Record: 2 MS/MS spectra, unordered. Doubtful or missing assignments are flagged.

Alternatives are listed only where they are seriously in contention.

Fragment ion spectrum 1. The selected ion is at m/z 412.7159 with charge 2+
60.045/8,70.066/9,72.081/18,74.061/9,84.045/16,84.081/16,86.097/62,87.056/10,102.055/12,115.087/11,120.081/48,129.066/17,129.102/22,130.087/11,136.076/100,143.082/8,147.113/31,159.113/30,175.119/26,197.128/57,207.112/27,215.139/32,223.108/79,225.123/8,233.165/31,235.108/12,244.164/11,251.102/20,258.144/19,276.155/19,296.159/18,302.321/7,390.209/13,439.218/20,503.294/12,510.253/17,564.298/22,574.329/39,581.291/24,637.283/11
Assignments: {"84.045": "imm. E-H2O", "84.081": "imm. K-NH3", "86.097": "imm. L/I", "102.055": "a1", "129.102": "y1-H2O", "130.087": "y1-NH3", "136.076": "imm. Y", "147.113": "y1", "215.139": "a2", "225.123": "b2-H2O", "258.144": "y2-H2O", "276.155": "y2", "296.159": "b3-H2O", "439.218": "y3", "510.253": "y4", "581.291": "y5"}
Rank 1: EIAAYEK isolated at M+1, probable; else SYAISQR, outside chance
More than one sequence is compatible with the scan.

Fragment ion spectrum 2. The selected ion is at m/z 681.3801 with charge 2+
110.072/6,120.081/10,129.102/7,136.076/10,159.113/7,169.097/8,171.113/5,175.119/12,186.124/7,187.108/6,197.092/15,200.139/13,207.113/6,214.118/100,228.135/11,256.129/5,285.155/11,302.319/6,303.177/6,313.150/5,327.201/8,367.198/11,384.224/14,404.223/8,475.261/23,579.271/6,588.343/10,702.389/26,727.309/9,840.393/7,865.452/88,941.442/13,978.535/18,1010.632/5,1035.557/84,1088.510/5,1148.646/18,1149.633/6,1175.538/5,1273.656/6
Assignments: {"136.076": "imm. Y", "171.113": "int(LG)", "175.119": "y1", "186.124": "a2", "197.092": "b2-NH3", "200.139": "int(NL-CO)", "214.118": "b2", "228.135": "int(NL)", "285.155": "int(NLG)", "303.177": "y3", "327.201": "b3", "367.198": "b4-NH3", "384.224": "b4", "404.223": "y4", "475.261": "y5", "588.343": "y6", "702.389": "y7", "865.452": "y8", "978.535": "y9", "1035.557": "y10", "1148.646": "y11"}
Rank 1: VNLGIYNIATGAR, uncertain; else VNIGIYNIATGAR, uncertain
The I/L forms fit the peaks equally well.
Likely also present: VSSFTLC[Carbamidomethyl]DFTGK [z=2] - b2 187.108, y6 727.309, y7 840.393, y8 941.442, y9 1088.510, y10 1175.538

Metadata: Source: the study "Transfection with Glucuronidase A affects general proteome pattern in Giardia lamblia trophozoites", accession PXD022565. Origin (species): Giardia duodenalis assemblage B. The proteins were cleaved with trypsin. Acquisition details: instrument Q Exactive HF, fragmentation HCD.